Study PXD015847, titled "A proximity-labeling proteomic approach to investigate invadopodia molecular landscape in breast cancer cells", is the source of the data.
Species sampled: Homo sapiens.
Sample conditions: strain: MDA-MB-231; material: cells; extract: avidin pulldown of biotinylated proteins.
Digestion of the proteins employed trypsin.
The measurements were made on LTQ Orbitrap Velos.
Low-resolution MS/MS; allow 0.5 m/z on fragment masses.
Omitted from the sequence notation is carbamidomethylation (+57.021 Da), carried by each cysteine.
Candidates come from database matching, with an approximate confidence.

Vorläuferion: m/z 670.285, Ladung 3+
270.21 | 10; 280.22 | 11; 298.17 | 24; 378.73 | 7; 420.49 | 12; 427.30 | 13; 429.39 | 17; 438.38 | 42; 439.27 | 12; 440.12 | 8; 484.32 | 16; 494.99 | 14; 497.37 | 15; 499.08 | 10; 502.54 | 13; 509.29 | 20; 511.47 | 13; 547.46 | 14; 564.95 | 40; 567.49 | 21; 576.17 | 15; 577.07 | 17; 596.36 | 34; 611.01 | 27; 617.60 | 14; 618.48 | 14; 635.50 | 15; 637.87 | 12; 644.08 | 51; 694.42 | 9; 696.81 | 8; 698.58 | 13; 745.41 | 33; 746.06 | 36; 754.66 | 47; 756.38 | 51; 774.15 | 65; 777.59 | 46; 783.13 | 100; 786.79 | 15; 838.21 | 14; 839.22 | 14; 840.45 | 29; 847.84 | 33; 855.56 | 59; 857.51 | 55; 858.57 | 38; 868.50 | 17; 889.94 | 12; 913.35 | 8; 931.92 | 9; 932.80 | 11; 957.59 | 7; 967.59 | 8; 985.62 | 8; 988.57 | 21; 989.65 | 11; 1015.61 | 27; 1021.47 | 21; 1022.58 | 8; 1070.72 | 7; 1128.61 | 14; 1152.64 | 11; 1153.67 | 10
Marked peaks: 298.17: b2-H2O, 378.73: y6^2+, 427.30: b3-H2O, 438.38: y3, 439.27: y3 M+1, 484.32: b4-H2O, 494.99: y8^2+, 509.29: y4, 511.47: b9^2+, 577.07: b10^2+, 596.36: y5, 618.48: b11-H2O^2+, 696.81: y12-H2O^2+, 698.58: b12-H2O^2+, 754.66: y13^2+, 756.38: y6, 777.59: b14-H2O^2+, 783.13: y14^2+, 786.79: b14^2+, 840.45: y7-NH3 or b8-H2O, 847.84: y15^2+, 857.51: y7, 858.57: y7 M+1, 988.57: y8, 989.65: y8 M+1, 1021.47: b9, 1022.58: b9 M+1, 1152.64: b10
Likeliest peptide: EWEGPATSYMTCSAYQK - confident, 99%
Calculated monoisotopic mass: 2007.8343 Da; Matched intensity: 52%; Bonds covered: 9 of 16; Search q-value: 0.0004; Source protein: SH3 and PX domain-containing protein 2A (SH3PXD2A, Q5TCZ1); Position in protein: 837-853; Measured neutral mass: 2007.833 Da; Order taken from the database: E1-W2, P5-Y9, Y15-K17